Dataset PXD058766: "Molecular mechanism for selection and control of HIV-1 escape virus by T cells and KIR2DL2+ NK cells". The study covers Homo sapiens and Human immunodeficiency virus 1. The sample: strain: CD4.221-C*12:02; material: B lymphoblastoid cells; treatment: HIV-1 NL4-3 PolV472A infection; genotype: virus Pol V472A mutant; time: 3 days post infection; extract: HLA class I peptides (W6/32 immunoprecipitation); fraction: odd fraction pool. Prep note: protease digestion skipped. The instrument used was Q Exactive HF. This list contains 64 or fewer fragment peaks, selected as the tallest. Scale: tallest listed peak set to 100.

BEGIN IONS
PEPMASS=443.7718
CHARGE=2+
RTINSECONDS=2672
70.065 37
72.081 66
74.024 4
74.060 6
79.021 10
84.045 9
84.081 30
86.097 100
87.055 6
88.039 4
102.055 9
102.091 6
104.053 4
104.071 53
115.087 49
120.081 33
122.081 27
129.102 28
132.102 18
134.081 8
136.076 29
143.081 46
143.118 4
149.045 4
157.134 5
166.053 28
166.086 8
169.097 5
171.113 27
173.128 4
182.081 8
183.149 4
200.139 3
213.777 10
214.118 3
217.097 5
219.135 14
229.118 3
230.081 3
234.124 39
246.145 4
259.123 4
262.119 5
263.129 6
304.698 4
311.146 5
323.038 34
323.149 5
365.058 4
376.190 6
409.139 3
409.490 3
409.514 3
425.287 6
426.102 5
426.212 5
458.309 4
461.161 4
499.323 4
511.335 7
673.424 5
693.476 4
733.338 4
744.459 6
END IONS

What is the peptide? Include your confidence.
AAASKVLNL (probable)

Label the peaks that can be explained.
72.081 imm V, 84.081 imm K-NH3, 86.097 imm L/I, 87.055 imm N, 115.087 a2, 132.102 y1, 143.081 b2, 214.118 b3, 229.118 y2-NH3, 246.145 y2, 673.424 y6, 744.459 y7

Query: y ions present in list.
y1, y2, y6 and y7.